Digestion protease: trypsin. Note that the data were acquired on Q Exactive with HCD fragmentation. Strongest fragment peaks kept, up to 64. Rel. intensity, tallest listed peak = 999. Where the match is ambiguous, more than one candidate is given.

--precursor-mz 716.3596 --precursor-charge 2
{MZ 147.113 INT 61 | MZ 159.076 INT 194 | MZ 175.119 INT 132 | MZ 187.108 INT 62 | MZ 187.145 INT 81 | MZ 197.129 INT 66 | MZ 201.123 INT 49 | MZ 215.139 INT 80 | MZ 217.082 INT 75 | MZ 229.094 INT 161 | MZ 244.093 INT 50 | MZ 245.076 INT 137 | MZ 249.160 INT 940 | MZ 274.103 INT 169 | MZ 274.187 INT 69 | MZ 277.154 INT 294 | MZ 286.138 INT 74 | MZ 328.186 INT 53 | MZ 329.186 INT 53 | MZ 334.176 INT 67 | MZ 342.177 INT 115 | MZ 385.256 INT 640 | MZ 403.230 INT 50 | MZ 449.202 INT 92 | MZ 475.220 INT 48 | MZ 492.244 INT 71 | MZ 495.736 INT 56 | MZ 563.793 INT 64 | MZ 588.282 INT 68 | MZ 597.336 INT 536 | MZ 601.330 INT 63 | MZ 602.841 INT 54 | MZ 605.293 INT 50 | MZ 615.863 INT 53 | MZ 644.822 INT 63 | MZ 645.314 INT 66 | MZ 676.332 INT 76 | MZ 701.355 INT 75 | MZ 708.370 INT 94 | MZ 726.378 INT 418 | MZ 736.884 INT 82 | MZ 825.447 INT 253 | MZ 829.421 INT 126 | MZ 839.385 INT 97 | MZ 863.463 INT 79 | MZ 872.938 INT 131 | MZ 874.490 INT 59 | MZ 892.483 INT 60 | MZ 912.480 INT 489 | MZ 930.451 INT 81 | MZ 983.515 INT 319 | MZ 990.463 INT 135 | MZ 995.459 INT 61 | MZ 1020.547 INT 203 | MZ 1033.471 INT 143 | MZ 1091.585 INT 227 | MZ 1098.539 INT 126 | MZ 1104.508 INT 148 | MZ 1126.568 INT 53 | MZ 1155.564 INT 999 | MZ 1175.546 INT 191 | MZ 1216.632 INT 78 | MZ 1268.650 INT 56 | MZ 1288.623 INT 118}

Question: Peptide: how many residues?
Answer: 13 residues.

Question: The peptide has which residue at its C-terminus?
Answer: R (arginine).

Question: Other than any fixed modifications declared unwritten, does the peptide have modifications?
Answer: Nope.

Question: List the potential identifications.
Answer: YLGDASVEPDPLR
How sure: firm, 99%

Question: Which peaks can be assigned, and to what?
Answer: 175.119 is y1 | 385.256 is y3 | 597.336 is y5 | 726.378 is y6 | 825.447 is y7 | 912.480 is y8 | 983.515 is y9 | 1098.539 is y10 | 1155.564 is y11 | 1268.650 is y12 | 277.154 is b2 | 334.176 is b3 | 449.202 is b4 | 708.370 is y6-H2O | 249.160 is a2 | 159.076 is AS internal | 187.108 is SV internal | 244.093 is GDA internal | 274.103 is DAS internal | 286.138 is LGD internal

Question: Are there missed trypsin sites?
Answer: Count: 0.